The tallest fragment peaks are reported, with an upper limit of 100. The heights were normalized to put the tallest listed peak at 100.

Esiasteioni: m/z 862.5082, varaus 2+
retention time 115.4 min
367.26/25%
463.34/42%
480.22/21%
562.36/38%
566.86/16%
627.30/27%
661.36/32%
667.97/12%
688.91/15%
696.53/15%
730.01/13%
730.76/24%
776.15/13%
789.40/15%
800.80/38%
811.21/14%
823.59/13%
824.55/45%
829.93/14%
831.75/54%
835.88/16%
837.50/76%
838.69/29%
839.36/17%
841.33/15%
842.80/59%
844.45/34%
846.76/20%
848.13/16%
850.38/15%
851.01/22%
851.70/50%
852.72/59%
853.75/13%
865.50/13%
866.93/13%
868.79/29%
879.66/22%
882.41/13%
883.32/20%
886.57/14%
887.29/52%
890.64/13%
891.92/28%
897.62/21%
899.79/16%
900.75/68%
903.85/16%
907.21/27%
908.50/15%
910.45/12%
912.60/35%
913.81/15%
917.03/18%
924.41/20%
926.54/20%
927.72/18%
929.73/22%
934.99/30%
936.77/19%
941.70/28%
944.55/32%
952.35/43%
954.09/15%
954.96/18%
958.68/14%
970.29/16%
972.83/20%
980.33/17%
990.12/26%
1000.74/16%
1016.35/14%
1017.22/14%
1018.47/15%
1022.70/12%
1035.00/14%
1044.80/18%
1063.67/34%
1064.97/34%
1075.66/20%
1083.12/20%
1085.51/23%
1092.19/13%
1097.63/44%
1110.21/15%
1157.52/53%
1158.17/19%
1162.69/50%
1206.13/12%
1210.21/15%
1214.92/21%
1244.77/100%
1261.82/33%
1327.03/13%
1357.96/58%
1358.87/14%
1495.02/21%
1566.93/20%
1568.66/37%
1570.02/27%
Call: (tmt)-HLFC(cam)LYVVSK(tmt) (0.90)
PTMs: a TMT 6/10/11-plex tag on the N-terminus, carbamidomethylation on C4 and a TMT 6/10/11-plex tag on K10
Formula: C76[13C]8H132N16[15N]2O18S
Precursor error: +7.1 ppm
Matched intensity: 25%
Protein: Carnitine O-palmitoyltransferase 1, liver isoform (CPT1A, P50416)
Location: 656-665
Taxon: Homo sapiens
Measured neutral mass: 1723.002 Da
Annotated peaks:
y8: 1244.77
b5: 900.75
y9: 1357.96
b7: 1162.69
y5: 824.55
y7: 1097.63
y2: 463.34
y3: 562.36
b6: 1063.67
b8: 1261.82
y4: 661.36
b3: 627.30
b1: 367.26
b2: 480.22
y9 isotope: 1358.87

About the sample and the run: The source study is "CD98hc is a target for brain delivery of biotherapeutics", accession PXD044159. The biological material was derived from Homo sapiens. The digestion used trypsin. Setup: Orbitrap Fusion, CID. Expect fragment mass errors of up to 0.5 m/z.